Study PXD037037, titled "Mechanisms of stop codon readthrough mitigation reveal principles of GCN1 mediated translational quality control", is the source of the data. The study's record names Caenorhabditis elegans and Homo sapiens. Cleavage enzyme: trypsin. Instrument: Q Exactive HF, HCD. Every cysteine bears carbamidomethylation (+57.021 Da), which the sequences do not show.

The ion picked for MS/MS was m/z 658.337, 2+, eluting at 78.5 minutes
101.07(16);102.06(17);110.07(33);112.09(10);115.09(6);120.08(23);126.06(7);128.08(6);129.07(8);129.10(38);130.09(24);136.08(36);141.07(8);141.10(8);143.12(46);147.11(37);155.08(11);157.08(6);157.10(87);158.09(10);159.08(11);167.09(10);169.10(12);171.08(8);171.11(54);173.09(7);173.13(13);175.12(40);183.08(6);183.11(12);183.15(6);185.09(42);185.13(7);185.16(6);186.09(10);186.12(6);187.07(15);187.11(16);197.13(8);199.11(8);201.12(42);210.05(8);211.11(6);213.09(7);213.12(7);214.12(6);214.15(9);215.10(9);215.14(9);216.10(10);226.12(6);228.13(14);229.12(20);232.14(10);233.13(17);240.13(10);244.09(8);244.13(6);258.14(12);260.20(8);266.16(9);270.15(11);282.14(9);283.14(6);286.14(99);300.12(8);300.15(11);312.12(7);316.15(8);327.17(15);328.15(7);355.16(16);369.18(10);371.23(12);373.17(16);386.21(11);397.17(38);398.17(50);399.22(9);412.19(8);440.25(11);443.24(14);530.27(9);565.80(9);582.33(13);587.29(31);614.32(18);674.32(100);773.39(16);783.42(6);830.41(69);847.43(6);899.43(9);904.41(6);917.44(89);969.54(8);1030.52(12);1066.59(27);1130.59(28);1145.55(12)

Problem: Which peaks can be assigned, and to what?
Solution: y8 674.32, b3 286.14, y11 917.44, y10 830.41, b2 171.11, a2 143.12, y1 175.12, y7 587.29, int(DLSG) 373.17, y9 773.39, y5 443.24, y13 1145.55, a4 371.23, a3 258.14, y12 1030.52, y4 386.21, y1-NH3 158.09, immonium R-NH3 112.09, y2 232.14, y4-NH3 369.18, y11-H2O 899.43, y6 530.27, b4 399.22, int(DLS) 316.15, int(SGV) 244.13, int(SGV-H2O) 226.12

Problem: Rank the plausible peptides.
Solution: GLDLSGVSGSGPGGR
Estimated confidence: secure

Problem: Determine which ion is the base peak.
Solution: m/z 674.32 is due to y8, that is, the last 8 residues (SGSGPGGR), charge 1+.

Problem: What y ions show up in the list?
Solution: y1, y2, y4, y5, y6, y7, y8, y9, y10, y11, y12 and y13.